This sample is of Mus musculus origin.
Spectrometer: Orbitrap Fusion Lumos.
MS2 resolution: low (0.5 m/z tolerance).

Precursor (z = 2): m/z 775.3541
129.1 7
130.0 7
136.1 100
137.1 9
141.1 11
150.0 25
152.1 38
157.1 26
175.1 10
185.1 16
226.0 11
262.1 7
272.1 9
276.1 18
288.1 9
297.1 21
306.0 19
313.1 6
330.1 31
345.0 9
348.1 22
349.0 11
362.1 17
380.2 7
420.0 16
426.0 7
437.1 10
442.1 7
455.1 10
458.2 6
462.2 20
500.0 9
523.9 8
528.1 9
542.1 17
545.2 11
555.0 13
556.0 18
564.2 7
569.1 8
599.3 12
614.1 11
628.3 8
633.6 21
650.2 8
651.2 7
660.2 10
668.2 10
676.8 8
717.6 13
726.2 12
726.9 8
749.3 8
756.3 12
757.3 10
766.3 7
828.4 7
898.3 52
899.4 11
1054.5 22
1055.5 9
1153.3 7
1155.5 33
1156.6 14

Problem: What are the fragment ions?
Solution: y1 at 175.1 | y2 at 276.1 | y4 at 462.2 | y5 at 599.3 | y8 at 898.3 | y10 at 1054.5 | y11 at 1155.5 | y1-18 at 157.1 | b3-98 at 297.1 | b5-98 at 455.1 | p-18^2+ at 766.3 | y8 M+1 at 899.4 | y10 M+1 at 1055.5 | y11 M+1 at 1156.6

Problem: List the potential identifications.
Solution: S(ph)VQTGVGELHGETR
ID confidence: probable
Also possible: SVQT(ph)GVGELHGETR, unlikely
Too few site-determining ions to place the modification firmly.

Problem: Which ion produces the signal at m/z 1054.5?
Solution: The peak at m/z 1054.5 is y10: the last 10 residues (GVGELHGETR), charge 1+.

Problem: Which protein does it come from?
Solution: Phospholipase D1 (Pld1, Q9Z280), residues 629 to 642.

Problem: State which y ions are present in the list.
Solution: y1, y2, y4, y5, y8, y10 and y11.